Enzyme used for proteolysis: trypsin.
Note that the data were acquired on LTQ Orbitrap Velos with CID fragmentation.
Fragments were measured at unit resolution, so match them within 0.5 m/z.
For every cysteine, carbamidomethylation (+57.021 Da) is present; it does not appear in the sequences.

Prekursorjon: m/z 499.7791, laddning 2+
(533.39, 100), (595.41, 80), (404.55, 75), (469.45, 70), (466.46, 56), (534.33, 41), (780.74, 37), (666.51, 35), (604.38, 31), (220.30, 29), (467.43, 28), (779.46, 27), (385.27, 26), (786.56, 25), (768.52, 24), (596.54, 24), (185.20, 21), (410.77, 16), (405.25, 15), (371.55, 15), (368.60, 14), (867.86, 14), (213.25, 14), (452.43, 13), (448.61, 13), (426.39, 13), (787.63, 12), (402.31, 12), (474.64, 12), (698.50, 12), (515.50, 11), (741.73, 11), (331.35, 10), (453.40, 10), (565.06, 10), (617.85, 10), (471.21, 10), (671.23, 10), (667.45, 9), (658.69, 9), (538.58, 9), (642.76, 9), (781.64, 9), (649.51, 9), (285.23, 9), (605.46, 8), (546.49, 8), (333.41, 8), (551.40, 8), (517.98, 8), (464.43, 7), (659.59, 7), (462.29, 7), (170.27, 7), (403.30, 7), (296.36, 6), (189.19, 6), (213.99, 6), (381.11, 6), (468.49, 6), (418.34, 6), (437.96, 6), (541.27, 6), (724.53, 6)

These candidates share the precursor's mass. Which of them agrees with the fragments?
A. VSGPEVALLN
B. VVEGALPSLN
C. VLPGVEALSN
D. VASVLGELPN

Option C: VLPGVEALSN. Compare the matched b and y ions: 1 for A, 4 for B, 10 for C and 2 for D.

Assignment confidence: 98%
Peaks accounted for: a2 at 185.20, b2 at 213.25, y2 at 220.30, y3 at 333.41, b5 at 466.46, y5 at 533.39, y5 M+1 at 534.33, b6 at 595.41, b6 M+1 at 596.54, b7 at 666.51, b7 M+1 at 667.45, y8-H2O at 768.52, b8 at 779.46, y8 at 786.56, y8 M+1 at 787.63